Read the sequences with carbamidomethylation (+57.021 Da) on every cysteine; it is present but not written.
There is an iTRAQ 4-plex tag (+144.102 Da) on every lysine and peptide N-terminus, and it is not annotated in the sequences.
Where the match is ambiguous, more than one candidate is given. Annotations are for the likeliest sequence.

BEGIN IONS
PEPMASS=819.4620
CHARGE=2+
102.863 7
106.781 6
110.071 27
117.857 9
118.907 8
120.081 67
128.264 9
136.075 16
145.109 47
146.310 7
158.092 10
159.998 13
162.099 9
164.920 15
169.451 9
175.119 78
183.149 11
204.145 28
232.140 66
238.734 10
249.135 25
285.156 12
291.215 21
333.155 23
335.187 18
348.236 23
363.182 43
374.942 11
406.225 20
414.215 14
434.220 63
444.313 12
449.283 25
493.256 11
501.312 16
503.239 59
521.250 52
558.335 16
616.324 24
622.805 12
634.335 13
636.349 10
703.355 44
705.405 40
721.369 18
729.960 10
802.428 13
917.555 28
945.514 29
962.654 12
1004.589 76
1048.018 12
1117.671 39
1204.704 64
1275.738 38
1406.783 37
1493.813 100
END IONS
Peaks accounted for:
mz,ion
175.119,y1 +R
501.312,y4 +QVV
558.335,y5 +G
705.405,y6 +F
917.555,y8 +VL
1004.589,y9 +S
1117.671,y10 +L
1204.704,y11 +S
1275.738,y12 +A
1406.783,y13 +M
232.140,b1 +S
363.182,b2 +M
434.220,b3 +A
521.250,b4 +S
634.335,b5 +L
721.369,b6 +S
158.092,y1-NH3
503.239,b4-H2O
616.324,b5-H2O
703.355,b6-H2O
802.428,b7-H2O
204.145,a1
335.187,a2
406.225,a3
493.256,a4
285.156,int(GQV)
333.155,int(FGQ)
120.081,F immonium
145.109,cleaved tag
Proposed sequence: SMASLSVLFGQVVR [confident, 99%]
Molecular formula: C70[13C]3H124N19[15N]O20S; Theoretical neutral mass: 1636.9092 Da; Matched intensity: 69%; Cleavages seen: 10 of 13; Source protein: Mitochondrial potassium channel ATP-binding subunit (Abcb8, Q9CXJ4); Taxon: Mus musculus; Residues whose order the peaks leave open: V7-L8, Q11-V13

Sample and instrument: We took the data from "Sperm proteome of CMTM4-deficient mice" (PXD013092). The sample material stems from Mus musculus. Sample conditions: material: sperm; itraq mix: Cmtm4 knockout and wild type. The proteins were cleaved with trypsin. The peptides were measured on Q Exactive.